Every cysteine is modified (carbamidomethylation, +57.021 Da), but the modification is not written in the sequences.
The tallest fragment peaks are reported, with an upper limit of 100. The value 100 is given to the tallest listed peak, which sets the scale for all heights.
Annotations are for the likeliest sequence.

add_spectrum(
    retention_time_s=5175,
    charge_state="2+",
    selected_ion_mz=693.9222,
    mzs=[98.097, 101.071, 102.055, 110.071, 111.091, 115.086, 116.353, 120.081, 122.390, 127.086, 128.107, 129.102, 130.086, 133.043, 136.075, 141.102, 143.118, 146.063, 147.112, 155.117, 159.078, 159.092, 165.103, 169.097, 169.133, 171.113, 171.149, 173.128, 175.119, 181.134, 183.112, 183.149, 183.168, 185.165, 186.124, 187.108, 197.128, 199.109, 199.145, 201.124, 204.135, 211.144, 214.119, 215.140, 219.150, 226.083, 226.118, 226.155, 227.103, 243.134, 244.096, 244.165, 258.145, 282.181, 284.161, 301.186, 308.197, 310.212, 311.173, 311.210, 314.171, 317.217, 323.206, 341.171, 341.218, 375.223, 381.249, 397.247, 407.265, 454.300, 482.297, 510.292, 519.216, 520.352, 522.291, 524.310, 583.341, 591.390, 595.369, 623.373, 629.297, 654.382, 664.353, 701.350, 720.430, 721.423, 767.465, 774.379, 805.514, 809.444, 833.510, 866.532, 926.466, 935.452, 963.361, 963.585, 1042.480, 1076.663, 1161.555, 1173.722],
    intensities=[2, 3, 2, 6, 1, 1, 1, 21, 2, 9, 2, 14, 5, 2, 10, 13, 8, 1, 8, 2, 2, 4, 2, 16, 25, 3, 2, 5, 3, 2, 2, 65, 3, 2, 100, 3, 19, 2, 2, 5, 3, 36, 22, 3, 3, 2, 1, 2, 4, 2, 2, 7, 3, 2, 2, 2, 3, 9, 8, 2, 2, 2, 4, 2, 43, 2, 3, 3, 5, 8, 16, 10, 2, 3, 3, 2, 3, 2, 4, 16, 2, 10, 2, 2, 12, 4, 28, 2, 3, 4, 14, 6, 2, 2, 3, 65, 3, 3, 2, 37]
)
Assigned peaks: 147.112 y(1) +K | 244.165 y(2) +P | 341.218 y(3) +P | 454.300 y(4) +L | 583.341 y(5) +E | 654.382 y(6) +A | 767.465 y(7) +I | 866.532 y(8) +V | 963.585 y(9) +P | 482.297 y(9) 2+ | 1076.663 y(10) +L | 1173.722 y(11) +P | 214.119 b(2) +NV | 311.173 b(3) +P | 129.102 y(1)-H2O | 130.086 y(1)-NH3 | 226.155 y(2)-H2O | 323.206 y(3)-H2O | 186.124 a(2) | 169.133 int(VP-CO) | 183.149 int(PL-CO) | 197.128 int(VP) | 211.144 int(PL) | 215.140 int(EL-CO) | 243.134 int(EL) | 308.197 int(PLP) | 310.212 int(VPL) | 314.171 int(IAE) | 381.249 int(PVIA) | 407.265 int(VPLP) | 510.292 int(PVIAE) | 623.373 int(PVIAEL) | 102.055 Imm-E
Top candidate: NVPLPVIAELPPK
Estimated probability: 0.99
Molecular formula: C66H111N15O17
Explained intensity: 70%

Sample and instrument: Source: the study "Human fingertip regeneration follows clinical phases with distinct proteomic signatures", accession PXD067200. The sample derives from Homo sapiens. The sample: material: wound fluid; clinical group: fingertip amputation wound; treatment: silicone finger cap. Peptides were generated by digestion with trypsin. The instrument used was Q Exactive HF.